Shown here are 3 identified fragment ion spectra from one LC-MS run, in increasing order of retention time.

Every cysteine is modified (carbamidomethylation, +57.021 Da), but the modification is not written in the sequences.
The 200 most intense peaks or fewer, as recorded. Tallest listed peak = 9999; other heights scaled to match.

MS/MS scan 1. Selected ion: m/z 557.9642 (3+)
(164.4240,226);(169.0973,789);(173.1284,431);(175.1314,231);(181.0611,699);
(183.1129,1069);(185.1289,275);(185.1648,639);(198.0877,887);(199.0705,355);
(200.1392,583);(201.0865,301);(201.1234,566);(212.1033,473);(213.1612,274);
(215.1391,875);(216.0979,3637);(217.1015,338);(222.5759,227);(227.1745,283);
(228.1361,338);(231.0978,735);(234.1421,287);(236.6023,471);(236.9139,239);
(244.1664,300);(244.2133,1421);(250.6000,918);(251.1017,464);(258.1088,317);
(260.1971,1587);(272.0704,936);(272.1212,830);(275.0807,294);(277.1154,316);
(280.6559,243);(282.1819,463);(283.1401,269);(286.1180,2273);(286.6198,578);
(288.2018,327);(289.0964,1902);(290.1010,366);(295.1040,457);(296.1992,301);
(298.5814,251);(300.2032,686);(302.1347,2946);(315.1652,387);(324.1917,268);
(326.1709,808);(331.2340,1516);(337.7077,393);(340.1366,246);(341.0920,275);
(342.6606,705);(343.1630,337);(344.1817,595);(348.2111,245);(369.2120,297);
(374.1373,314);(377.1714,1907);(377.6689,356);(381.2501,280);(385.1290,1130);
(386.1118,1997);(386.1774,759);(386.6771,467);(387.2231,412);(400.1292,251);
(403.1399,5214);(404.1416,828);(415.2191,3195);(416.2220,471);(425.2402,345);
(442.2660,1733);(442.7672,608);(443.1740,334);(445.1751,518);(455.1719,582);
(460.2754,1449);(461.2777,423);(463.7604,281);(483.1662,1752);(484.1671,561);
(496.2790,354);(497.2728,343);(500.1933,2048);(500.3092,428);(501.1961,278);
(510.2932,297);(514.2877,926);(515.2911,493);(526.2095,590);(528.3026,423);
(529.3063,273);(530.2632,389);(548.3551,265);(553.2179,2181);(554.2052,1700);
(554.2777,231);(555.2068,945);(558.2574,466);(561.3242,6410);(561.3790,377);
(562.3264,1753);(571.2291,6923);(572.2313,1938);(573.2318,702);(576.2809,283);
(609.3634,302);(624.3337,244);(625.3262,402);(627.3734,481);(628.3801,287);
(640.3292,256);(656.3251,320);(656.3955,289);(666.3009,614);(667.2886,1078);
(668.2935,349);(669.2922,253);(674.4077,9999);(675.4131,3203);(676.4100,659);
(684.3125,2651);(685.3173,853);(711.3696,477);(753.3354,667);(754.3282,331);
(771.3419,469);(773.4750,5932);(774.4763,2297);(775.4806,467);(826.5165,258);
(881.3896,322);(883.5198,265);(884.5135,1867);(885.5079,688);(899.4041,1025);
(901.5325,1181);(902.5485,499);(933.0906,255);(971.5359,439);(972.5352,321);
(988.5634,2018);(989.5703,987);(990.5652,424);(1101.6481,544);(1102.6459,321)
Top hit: QCNPALSQVITEAIK [0.99]
Elemental formula: C71H122N20O24S | Calculated monoisotopic mass: 1670.8662 Da | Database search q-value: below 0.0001
Assignments:
m/z 169.10: internal PA
m/z 173.13: internal LS-CO
m/z 183.11: internal LS-H2O
m/z 185.13: internal AL
m/z 185.16: internal VI-CO
m/z 198.09: internal SQ-H2O
m/z 200.14: internal QV-CO
m/z 201.09: internal EA
m/z 201.12: internal LS
m/z 212.10: internal NP
m/z 213.16: internal VI
m/z 215.14: internal IT
m/z 216.10: internal SQ
m/z 217.10: internal SQ iso1
m/z 228.14: internal QV
m/z 231.10: internal TE
m/z 260.20: y2
m/z 272.07: b2-NH3
m/z 275.08: internal CN
m/z 282.18: internal PAL
m/z 283.14: internal NPA
m/z 289.10: b2
m/z 290.10: b2 iso1
m/z 302.13: internal TEA
m/z 315.17: internal SQV
m/z 326.17: internal ITE-H2O
m/z 331.23: y3
m/z 337.71: y6++
m/z 344.18: internal ITE
m/z 369.21: internal PALS
m/z 385.13: b3-H2O
m/z 386.11: b3-NH3
m/z 403.14: b3
m/z 404.14: b3 iso1
m/z 415.22: internal ITEA
m/z 416.22: internal ITEA iso1
m/z 442.27: y4-H2O
m/z 443.17: internal CNPA
m/z 460.28: y4
m/z 461.28: y4 iso1
m/z 483.17: b4-NH3
m/z 484.17: b4-NH3 iso1
m/z 497.27: internal PALSQ
m/z 500.19: b4
m/z 501.20: b4 iso1
m/z 553.22: b5-H2O
m/z 554.21: b5-NH3
m/z 555.21: b5-NH3 iso1
m/z 561.32: y5
m/z 562.33: y5 iso1
m/z 571.23: b5
m/z 572.23: b5 iso1
m/z 573.23: b5 iso2
m/z 656.40: y6-H2O
m/z 666.30: b6-H2O
m/z 667.29: b6-NH3
m/z 668.29: b6-NH3 iso1
m/z 669.29: b6-NH3 iso2
m/z 674.41: y6
m/z 675.41: y6 iso1
m/z 676.41: y6 iso2
m/z 684.31: b6
m/z 685.32: b6 iso1
m/z 753.34: b7-H2O
m/z 771.34: b7
m/z 773.48: y7
m/z 774.48: y7 iso1
m/z 775.48: y7 iso2
m/z 881.39: b8-H2O
m/z 883.52: y8-H2O
m/z 884.51: y8-NH3
m/z 899.40: b8
m/z 901.53: y8
m/z 971.54: y9-NH3
m/z 972.54: y9-NH3 iso1
m/z 988.56: y9
m/z 989.57: y9 iso1
m/z 990.57: y9 iso2
m/z 1101.65: y10
m/z 1102.65: y10 iso1

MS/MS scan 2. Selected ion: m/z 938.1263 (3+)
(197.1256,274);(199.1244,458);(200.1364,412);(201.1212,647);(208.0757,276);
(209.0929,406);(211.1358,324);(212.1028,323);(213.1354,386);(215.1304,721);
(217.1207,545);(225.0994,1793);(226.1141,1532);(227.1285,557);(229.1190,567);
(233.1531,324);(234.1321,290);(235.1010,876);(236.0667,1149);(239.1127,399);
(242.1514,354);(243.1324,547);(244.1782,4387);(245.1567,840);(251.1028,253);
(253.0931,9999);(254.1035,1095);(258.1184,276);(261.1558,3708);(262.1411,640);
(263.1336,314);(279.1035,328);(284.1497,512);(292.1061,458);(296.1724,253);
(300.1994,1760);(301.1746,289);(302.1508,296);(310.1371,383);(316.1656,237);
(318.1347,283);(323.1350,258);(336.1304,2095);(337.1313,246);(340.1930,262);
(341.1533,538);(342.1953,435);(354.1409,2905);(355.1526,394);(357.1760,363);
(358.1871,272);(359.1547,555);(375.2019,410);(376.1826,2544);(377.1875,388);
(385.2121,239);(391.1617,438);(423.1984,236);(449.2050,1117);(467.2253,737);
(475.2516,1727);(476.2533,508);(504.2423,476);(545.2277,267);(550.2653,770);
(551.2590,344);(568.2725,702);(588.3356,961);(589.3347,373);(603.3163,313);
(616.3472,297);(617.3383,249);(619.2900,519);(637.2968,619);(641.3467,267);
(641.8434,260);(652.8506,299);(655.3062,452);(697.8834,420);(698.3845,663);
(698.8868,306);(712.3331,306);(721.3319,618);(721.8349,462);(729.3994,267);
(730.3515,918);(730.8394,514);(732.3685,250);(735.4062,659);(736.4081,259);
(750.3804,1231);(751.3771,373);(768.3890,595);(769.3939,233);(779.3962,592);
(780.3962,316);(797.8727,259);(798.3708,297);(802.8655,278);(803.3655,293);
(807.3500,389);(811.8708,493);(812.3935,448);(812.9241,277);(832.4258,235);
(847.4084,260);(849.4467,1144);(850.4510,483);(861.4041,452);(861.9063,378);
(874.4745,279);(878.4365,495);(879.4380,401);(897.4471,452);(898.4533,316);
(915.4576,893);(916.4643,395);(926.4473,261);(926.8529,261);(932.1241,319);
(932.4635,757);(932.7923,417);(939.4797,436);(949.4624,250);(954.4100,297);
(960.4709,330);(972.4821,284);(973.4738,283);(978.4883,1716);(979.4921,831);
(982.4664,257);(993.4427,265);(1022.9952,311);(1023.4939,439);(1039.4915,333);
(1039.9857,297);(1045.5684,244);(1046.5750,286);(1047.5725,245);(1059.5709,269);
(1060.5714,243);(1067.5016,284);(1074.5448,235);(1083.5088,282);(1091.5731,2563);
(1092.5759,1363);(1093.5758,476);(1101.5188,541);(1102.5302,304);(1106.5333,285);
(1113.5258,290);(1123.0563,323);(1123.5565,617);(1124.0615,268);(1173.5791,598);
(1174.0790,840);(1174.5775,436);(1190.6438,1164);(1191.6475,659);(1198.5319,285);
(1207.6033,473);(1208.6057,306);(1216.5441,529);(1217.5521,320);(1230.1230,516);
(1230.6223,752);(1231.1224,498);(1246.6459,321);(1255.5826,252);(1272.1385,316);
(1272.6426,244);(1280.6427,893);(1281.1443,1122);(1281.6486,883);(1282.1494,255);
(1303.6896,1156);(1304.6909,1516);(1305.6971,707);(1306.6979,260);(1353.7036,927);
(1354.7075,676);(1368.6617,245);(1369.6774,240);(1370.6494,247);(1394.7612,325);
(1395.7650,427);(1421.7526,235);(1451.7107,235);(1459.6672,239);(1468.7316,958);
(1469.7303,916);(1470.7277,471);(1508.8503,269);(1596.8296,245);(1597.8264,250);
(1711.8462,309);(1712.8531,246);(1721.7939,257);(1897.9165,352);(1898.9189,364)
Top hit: DHTLTSLFGEDKDYVIENFLVDNK [0.99]
Elemental formula: C126H190N30O43 | Calculated monoisotopic mass: 2811.3603 Da | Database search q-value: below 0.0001
Assignments:
m/z 201.12: internal SL
m/z 225.10: a2
m/z 239.11: internal HT
m/z 243.13: internal IE
m/z 253.09: b2
m/z 261.16: y2
m/z 336.13: b3-H2O
m/z 337.13: b3-H2O iso1
m/z 354.14: b3
m/z 357.18: internal IEN
m/z 359.15: y3-NH3
m/z 375.20: internal NFL
m/z 376.18: y3
m/z 377.19: y3 iso1
m/z 391.16: internal ENF
m/z 467.23: b4
m/z 475.25: y4
m/z 476.25: y4 iso1
m/z 504.24: internal IENF
m/z 550.27: b5-H2O
m/z 551.26: b10++
m/z 568.27: b5
m/z 588.34: y5
m/z 589.33: y5 iso1
m/z 637.30: b6-H2O
m/z 655.31: b6
m/z 721.33: b13-H2O++
m/z 721.83: b13-H2O++ iso1
m/z 735.41: y6
m/z 736.41: y6 iso1
m/z 750.38: b7-H2O
m/z 751.38: b7-H2O iso1
m/z 768.39: b7
m/z 769.39: b7 iso1
m/z 802.87: b14-H2O++
m/z 803.37: b14-H2O++ iso1
m/z 811.87: b14++
m/z 832.43: y7-NH3
m/z 849.45: y7
m/z 850.45: y7 iso1
m/z 861.40: b15++
m/z 861.91: b15++ iso1
m/z 897.45: b8-H2O
m/z 898.45: b8-H2O iso1
m/z 915.46: b8
m/z 916.46: b8 iso1
m/z 932.12: parent-H2O+++
m/z 932.46: parent-H2O+++ iso1
m/z 932.79: parent-H2O+++ iso2
m/z 949.46: y16++
m/z 960.47: y8-H2O
m/z 972.48: b9
m/z 978.49: y8
m/z 979.49: y8 iso1
m/z 982.47: b17++
m/z 1023.00: y17++
m/z 1023.49: y17++ iso1
m/z 1039.49: b18++
m/z 1039.99: b18++ iso1
m/z 1074.54: y9-NH3
m/z 1083.51: b10-H2O
m/z 1091.57: y9
m/z 1092.58: y9 iso1
m/z 1093.58: y9 iso2
m/z 1101.52: b10
m/z 1102.53: b10 iso1
m/z 1123.06: y19++
m/z 1123.56: y19++ iso1
m/z 1124.06: y19++ iso2
m/z 1173.58: y20++
m/z 1174.08: y20++ iso1
m/z 1174.58: y20++ iso2
m/z 1190.64: y10
m/z 1191.65: y10 iso1
m/z 1198.53: b11-H2O
m/z 1216.54: b11
m/z 1217.55: b11 iso1
m/z 1230.12: y21++
m/z 1230.62: y21++ iso1
m/z 1231.12: y21++ iso2
m/z 1272.14: y22-NH3++
m/z 1272.64: y22-NH3++ iso1
m/z 1280.64: y22++
m/z 1281.14: y22++ iso1
m/z 1281.65: y22++ iso2
m/z 1282.15: y22++ iso3
m/z 1353.70: y11
m/z 1354.71: y11 iso1
m/z 1451.71: y12-NH3
m/z 1459.67: b13
m/z 1468.73: y12
m/z 1469.73: y12 iso1
m/z 1470.73: y12 iso2
m/z 1596.83: y13
m/z 1597.83: y13 iso1
m/z 1711.85: y14
m/z 1712.85: y14 iso1
m/z 1721.79: b15
m/z 1897.92: y16
m/z 1898.92: y16 iso1

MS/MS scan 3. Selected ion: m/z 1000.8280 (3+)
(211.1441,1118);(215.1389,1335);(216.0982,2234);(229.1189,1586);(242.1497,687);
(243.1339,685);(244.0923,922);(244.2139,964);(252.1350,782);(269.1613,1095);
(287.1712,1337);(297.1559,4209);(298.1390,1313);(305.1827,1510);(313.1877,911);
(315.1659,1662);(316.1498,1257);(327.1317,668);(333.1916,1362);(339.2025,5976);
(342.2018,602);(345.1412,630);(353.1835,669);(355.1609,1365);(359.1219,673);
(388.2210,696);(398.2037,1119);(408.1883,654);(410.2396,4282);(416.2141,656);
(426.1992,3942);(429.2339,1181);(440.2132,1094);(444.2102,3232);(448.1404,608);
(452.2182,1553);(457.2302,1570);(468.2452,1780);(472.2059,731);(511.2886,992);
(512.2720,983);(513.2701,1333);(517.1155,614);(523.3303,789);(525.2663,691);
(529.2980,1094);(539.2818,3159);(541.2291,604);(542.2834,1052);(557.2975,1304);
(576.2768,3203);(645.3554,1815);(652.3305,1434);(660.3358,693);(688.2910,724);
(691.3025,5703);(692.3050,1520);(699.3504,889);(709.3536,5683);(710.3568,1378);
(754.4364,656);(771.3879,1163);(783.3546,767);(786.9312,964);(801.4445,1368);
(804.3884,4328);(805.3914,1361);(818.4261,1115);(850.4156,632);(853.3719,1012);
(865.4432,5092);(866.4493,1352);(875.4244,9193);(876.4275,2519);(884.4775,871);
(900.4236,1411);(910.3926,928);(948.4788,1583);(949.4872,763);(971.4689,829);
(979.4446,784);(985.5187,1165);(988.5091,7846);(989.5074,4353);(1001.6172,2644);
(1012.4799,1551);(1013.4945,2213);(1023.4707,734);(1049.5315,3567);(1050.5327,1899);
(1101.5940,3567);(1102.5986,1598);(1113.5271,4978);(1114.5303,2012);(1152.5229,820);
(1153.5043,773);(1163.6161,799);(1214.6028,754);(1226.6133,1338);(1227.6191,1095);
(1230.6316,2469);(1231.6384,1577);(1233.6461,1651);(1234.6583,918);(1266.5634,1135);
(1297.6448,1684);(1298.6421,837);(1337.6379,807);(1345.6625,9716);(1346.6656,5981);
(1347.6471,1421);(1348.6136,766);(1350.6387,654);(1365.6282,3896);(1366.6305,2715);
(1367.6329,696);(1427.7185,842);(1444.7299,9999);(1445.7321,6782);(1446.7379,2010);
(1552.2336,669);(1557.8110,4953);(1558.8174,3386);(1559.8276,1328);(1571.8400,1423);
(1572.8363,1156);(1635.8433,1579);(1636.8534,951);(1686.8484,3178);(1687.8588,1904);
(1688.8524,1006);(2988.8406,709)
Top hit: LDASGDFFGLENVPLQAITM(+15.99)GVGSIM(+15.99)SAK [0.95]
Elemental formula: C131H210N32O44S2 | Calculated monoisotopic mass: 2999.4620 Da | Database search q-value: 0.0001
Assignments:
m/z 229.12: b2
m/z 287.17: y3-H2O
m/z 305.18: y3
m/z 313.19: internal LQA
m/z 339.20: internal PLQ
m/z 388.22: y4-CH4SO
m/z 410.24: internal PLQA
m/z 416.21: a5
m/z 426.20: b5-H2O
m/z 440.21: internal ENVP
m/z 444.21: b5
m/z 452.22: y4
m/z 541.23: b6-H2O
m/z 645.36: y7-CH4SO
m/z 652.33: y6
m/z 688.29: b7-H2O
m/z 709.35: y7
m/z 710.36: y7 iso1
m/z 801.44: y9-CH4SO
m/z 818.43: y16++
m/z 853.37: b8
m/z 865.44: y9
m/z 866.45: y9 iso1
m/z 910.39: b9
m/z 948.48: y10-CH4SO
m/z 949.49: y10-CH4SO iso1
m/z 1012.48: y10
m/z 1023.47: b10
m/z 1049.53: y11-CH4SO
m/z 1050.53: y11-CH4SO iso1
m/z 1113.53: y11
m/z 1114.53: y11 iso1
m/z 1152.52: b11
m/z 1226.61: y12
m/z 1227.62: y12 iso1
m/z 1233.65: y13-CH4SO
m/z 1234.66: y13-CH4SO iso1
m/z 1266.56: b12
m/z 1297.64: y13
m/z 1298.64: y13 iso1
m/z 1337.64: a13
m/z 1348.61: b13-NH3
m/z 1365.63: b13
m/z 1366.63: b13 iso1
m/z 1367.63: b13 iso2
m/z 1571.84: y16-CH4SO
m/z 1572.84: y16-CH4SO iso1
m/z 1635.84: y16
m/z 1636.85: y16 iso1
Probably mixed in: GASVEIVDEILALDNEWK/2 at m/z 1001.01, with b3 216.10, b4 315.17, y2 333.19, y4 576.28, y5 691.30, b8 771.39, y6 804.39, y7 875.42, y8 988.51, y9 1101.59, y10 1230.63, y11 1345.66, y12 1444.73, y13 1557.81, y14 1686.85

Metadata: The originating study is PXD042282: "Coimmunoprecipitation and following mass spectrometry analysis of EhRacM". The biological source of the sample is Entamoeba histolytica HM-1:IMSS. Sample details: strain: HM-1:IMSS; material: trophozoites; genotype: empty vector (pEhEx-HA mock); treatment: DSP crosslinking; medium: BIS medium; extract: anti-HA co-immunoprecipitation eluate. Digestion was done with trypsin. Measured on Orbitrap Fusion Lumos.